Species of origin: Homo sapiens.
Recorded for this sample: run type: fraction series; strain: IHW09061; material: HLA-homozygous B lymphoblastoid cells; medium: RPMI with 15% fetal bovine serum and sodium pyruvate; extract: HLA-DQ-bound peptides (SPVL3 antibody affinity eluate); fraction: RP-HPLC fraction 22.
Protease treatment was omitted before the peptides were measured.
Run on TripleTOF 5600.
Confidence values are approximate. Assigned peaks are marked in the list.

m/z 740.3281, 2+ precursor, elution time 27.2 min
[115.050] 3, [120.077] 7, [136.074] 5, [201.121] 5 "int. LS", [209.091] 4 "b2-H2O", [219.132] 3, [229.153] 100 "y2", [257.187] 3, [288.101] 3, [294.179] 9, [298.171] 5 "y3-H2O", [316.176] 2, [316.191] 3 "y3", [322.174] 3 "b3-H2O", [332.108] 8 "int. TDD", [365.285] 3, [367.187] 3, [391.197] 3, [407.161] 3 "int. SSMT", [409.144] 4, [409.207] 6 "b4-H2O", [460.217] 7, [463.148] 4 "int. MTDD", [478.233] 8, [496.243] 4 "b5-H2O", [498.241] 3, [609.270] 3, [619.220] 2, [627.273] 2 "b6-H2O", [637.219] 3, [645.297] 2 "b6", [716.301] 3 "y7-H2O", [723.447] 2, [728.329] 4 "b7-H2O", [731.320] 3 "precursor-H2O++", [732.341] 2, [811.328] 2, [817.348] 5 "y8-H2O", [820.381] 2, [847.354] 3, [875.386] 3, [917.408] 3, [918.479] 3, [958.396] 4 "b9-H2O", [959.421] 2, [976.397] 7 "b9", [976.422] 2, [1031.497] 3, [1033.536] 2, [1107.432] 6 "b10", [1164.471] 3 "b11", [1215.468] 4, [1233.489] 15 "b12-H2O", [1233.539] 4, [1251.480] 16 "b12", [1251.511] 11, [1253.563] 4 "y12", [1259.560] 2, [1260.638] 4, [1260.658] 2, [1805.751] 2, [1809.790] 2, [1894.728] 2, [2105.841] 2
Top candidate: EPLSSMTDDMGSPL
Certainty: 0.90
Modifications: none | Calculated mass: 1478.6269 Da | Backbone bonds with an ion: 6 of 13 | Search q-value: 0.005 | Source protein: Piezo-type mechanosensitive ion channel component 1 (PIEZO1, Q92508) | Neutral mass: 1478.642 Da